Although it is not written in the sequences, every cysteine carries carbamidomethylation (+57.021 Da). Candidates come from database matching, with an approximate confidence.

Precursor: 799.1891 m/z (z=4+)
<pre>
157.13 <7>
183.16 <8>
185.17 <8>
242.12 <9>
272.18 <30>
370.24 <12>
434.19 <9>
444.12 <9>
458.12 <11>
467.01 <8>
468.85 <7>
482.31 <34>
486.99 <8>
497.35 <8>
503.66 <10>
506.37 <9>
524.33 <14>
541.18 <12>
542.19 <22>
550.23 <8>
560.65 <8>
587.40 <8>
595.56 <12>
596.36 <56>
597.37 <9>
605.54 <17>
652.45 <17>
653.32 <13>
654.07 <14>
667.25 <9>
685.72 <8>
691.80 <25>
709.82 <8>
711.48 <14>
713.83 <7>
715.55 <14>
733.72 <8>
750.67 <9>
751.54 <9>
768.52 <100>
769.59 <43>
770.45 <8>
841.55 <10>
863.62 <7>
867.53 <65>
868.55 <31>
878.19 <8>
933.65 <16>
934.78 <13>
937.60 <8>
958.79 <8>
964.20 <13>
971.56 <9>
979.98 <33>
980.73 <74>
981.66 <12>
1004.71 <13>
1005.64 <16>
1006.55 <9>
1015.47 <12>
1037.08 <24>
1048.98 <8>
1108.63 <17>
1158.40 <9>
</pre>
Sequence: (+43.01)-AASGTKPNALQQPLKPSPELAAIVGDNPLPR
Certainty: 70%
Also possible: AASGTK(+43.01)PNALQQPLKPSPELAAIVGDNPLPR 15%
Same sequence; the site is what is uncertain.
Protein match: DM2 domain-containing protein (BK022_22630, A0A1S1P1F2)
Location: 25-55
Neutral mass: 3192.727 Da
Peak identities (best match):
y1-H2O	157.13
y2	272.18
y4	482.31
b11++ or b6-NH3	542.19
y5	596.36
y5 M+1	597.37
y6	711.48
y7	768.52
y7 M+1	769.59
b9	841.55
y8	867.53
y8 M+1	868.55
b10-NH3 or b28+++	937.60
b19++	979.98
y9	980.73
y9 M+1	981.66

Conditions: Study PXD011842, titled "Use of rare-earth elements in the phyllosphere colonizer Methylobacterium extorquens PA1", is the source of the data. Source organism: Methylorubrum extorquens PA1. Recorded for this sample: strain: PA1; material: bacterial cells. The protease used was trypsin. Spectra were recorded on Orbitrap Fusion using HCD fragmentation. Fragment masses are of low resolution, good to about 0.5 m/z.